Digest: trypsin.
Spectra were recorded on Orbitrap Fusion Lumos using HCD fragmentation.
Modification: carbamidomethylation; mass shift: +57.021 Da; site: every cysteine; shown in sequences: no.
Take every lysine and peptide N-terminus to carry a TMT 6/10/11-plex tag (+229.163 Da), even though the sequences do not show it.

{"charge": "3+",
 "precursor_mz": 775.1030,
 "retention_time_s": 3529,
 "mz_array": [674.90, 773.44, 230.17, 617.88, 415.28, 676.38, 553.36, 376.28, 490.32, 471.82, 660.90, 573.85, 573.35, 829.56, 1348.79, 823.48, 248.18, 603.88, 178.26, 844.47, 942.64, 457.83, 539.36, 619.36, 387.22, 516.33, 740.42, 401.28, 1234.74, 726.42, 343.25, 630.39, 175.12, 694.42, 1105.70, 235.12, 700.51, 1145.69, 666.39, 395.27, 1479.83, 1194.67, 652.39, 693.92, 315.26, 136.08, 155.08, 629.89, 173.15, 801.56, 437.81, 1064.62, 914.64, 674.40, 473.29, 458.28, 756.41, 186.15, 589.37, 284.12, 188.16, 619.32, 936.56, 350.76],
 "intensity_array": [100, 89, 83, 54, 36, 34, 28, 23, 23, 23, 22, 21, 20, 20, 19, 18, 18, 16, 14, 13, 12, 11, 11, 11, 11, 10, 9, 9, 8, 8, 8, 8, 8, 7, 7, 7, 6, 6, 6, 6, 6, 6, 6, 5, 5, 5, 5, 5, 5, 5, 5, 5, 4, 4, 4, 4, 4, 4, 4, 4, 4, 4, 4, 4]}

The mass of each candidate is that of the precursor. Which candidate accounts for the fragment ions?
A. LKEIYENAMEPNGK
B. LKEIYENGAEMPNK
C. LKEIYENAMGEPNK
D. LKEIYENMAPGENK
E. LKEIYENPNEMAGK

The answer is D.

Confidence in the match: secure, 99%
Labelled peaks:
  136.08 imm Y
  155.08 int. PG
  230.17 intact tag
  284.12 int. PGE
  315.26 a1
  343.25 b1
  350.76 b2^2
  376.28 y1
  387.22 y5^2
  415.28 b3^2
  471.82 b4^2
  473.29 y2-17
  490.32 y2
  553.36 b5^2
  617.88 b6^2
  619.36 y3
  666.39 b7-17^2
  674.90 b7^2
  676.38 y4
  700.51 b2
  740.42 b8^2
  756.41 y5-17
  773.44 y5
  801.56 a3
  829.56 b3
  844.47 y6
  914.64 a4
  942.64 b4
  1105.70 b5
  1234.74 b6
  1348.79 b7
  1479.83 b8